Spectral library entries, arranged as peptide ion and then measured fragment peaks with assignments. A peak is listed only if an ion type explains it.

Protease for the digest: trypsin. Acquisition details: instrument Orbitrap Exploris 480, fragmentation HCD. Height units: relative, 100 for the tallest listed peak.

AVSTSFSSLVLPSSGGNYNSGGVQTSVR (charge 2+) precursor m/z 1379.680
1879.930  23.6 = y19 iso1
1878.936  10.6 = y19
1779.881  30.5 = y18
1666.795  100.0 = y17
1649.750  6.0 = y17-NH3
1570.735  5.8 = y16 iso1
1569.726  4.2 = y16
1482.710  6.1 = y15
1396.662  7.9 = y14 iso1
1395.648  6.7 = y14
1338.636  3.2 = y13
1167.567  4.5 = y11
1092.597  8.8 = b11
1004.521  6.7 = y10
979.508  18.8 = b10
961.501  12.1 = b10-H2O
890.461  8.3 = y9
880.442  15.1 = b9
862.432  23.4 = b9-H2O
852.446  3.1 = a9
803.439  7.3 = y8
767.353  3.3 = b8
749.346  4.3 = b8-H2O
662.313  4.0 = b7-H2O
593.290  2.8 = b6
590.324  7.3 = y5
575.280  3.7 = b6-H2O
462.267  4.3 = y4
361.220  4.9 = y3
175.119  6.8 = y1
Certainty: high

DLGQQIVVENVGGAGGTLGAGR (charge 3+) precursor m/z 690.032
1096.563  8.7 = b10
1068.555  8.5 = y13-H2O
982.522  8.5 = b9
873.454  78.8 = y11
853.478  11.7 = b8
816.434  23.8 = y10
759.410  10.3 = y9
754.409  16.1 = b7
688.373  48.2 = y8
655.340  14.8 = b6
631.352  20.0 = y7
473.283  8.2 = y5
360.198  19.9 = y4
229.119  15.8 = b2
201.124  21.1 = a2
175.119  16.4 = y1
102.055  10.8 = immonium E
101.071  100.0 = immonium Q
Certainty: high

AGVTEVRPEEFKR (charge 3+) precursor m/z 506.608
805.416  7.6 = y6
723.888  33.6 = y12++
695.876  15.9 = y11++ iso1
695.378  14.5 = y11++
645.842  100.0 = y10++
637.330  4.2 = y10-NH3++
595.317  23.8 = y9++
530.798  23.4 = y8++
228.134  10.7 = b3
175.118  26.4 = y1
129.066  13.1 = b2
120.081  8.1 = immonium F
102.055  4.3 = immonium E
101.071  7.5 = a2
Certainty: high

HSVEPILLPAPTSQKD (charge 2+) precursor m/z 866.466
1594.866  14.5 = y15
1507.834  25.0 = y14
1471.779  9.6 = b14 iso1
1470.781  9.6 = b14
1408.773  18.8 = y13
1279.724  76.6 = y12
1069.589  15.1 = y10
1057.600  27.3 = b10
956.505  27.3 = y9
889.513  64.7 = b8
871.499  12.8 = b8-H2O
861.515  7.1 = a8
857.465  28.2 = parent-H2O++
843.419  100.0 = y8
776.428  31.4 = b7
758.424  5.5 = b7-H2O
748.434  5.5 = a7
746.373  5.0 = y7
675.329  44.2 = y6
663.343  15.4 = b6
635.354  4.1 = a6
582.289  5.3 = int(PAPTSQ)
542.292  10.9 = int(PTSQK)
477.229  8.3 = y4
453.208  75.8 = b4
435.197  9.7 = b4-H2O
425.216  6.0 = a4
390.195  4.4 = y3
324.166  20.4 = b3
306.157  5.8 = b3-H2O
262.139  16.0 = y2
225.098  68.4 = b2
211.144  4.2 = int(PI)
207.088  4.4 = b2-H2O
197.103  4.6 = a2
183.149  4.6 = int(PI-CO)
110.071  57.6 = immonium H
Certainty: high